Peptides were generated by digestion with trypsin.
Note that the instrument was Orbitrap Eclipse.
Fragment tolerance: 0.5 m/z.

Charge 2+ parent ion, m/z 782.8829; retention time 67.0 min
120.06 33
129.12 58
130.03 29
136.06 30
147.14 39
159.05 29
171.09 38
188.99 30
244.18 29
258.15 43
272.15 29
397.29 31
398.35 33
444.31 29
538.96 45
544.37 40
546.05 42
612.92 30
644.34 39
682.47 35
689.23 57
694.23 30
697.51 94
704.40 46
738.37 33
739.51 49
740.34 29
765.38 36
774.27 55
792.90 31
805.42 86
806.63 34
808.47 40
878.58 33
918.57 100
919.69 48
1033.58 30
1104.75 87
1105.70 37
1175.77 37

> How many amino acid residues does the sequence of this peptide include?
The peptide is 14 residues long.

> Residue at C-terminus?
Residue: lysine (K).

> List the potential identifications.
* TSSGGAWLTC[+57.0215]FHLK - firm

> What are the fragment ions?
{"120.06": "imm(F)", "129.12": "y1-H2O", "147.14": "y1", "159.05": "imm(W)", "171.09": "b2-H2O", "188.99": "b2", "258.15": "b3-H2O", "397.29": "y3", "444.31": "b6-NH3", "544.37": "y4", "704.40": "y5", "774.27": "precursor-H2O 2+", "805.42": "y6", "918.57": "y7", "919.69": "y7 M+1", "1104.75": "y8", "1105.70": "y8 M+1", "1175.77": "y9"}